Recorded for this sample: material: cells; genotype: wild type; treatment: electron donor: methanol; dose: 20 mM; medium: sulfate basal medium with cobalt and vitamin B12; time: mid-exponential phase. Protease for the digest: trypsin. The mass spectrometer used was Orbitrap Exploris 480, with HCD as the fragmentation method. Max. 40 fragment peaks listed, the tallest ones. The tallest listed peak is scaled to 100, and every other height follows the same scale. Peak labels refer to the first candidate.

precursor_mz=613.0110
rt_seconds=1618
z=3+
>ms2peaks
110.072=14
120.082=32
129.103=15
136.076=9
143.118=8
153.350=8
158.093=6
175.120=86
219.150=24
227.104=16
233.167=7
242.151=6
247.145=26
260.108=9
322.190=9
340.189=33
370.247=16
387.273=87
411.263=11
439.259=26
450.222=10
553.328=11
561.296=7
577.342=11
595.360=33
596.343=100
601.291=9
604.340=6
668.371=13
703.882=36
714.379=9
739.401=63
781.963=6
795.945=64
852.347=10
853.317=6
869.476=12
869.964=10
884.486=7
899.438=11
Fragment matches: 175.120 y1, 561.296 y10++, 703.882 y13++, 739.401 y14++, 795.945 y15++, 869.476 y16++, 247.145 b2, 158.093 y1-NH3, 219.150 a2, 322.190 int. HAL, 110.072 imm H, 120.082 imm F
Possible identities:
#1 VFIAAITAHALPGDRER 0.90
Modifications: none; Calculated monoisotopic mass: 1836.0006 Da; Intensity explained: 43%; Cleavages seen: 6 of 16; Protein match: Sensory/regulatory protein RpfC (C3Y92_03795, A0A4P6HH26); Location: 801-817; Precursor neutral mass: 1836.011 Da; Order taken from the database: A5-T7, A8-E16